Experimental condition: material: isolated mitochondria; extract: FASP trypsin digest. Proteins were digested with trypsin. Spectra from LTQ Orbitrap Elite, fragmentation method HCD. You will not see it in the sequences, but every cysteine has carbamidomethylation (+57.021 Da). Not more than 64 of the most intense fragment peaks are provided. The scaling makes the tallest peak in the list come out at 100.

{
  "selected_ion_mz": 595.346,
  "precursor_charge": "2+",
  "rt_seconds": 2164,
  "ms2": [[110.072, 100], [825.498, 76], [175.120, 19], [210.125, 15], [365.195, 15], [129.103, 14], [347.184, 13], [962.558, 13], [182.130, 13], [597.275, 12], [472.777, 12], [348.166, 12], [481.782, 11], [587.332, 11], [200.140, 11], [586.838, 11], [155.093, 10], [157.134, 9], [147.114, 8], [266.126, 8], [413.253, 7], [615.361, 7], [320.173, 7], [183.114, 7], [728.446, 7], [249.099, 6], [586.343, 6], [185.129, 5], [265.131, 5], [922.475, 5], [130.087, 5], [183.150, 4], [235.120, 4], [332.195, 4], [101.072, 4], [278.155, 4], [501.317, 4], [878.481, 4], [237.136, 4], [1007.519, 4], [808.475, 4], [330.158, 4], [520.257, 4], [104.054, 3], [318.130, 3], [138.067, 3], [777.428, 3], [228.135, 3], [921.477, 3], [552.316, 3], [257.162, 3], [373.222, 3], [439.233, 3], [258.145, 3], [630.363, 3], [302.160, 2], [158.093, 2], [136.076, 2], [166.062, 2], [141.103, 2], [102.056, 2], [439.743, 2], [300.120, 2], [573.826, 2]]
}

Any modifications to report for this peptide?
No modification to report.

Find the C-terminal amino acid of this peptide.
R, that is, arginine.

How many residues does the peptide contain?
10 residues long.

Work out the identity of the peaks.
101.07: a1
110.07: imm H
158.09: y1-17
175.12: y1
200.14: a2
210.13: b2-18
228.14: b2
235.12: internal HP
237.14: internal VH
257.16: y2-17
347.18: b3-18
348.17: b3-17
365.20: b3
413.25: y7^2+
439.23: internal PINN
481.78: y8^2+
501.32: y4
552.32: internal PINNI
586.34: prec-18^2+
586.84: prec-17^2+
615.36: y5
728.45: y6
808.48: y7-17
825.50: y7
962.56: y8

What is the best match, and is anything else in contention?
QVHPINNIVR
P(correct): 99%
Not ruled out: none close

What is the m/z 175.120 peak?
m/z 175.120 represents y1, namely the last residue (R), charge 1+.

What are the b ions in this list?
b2 and b3.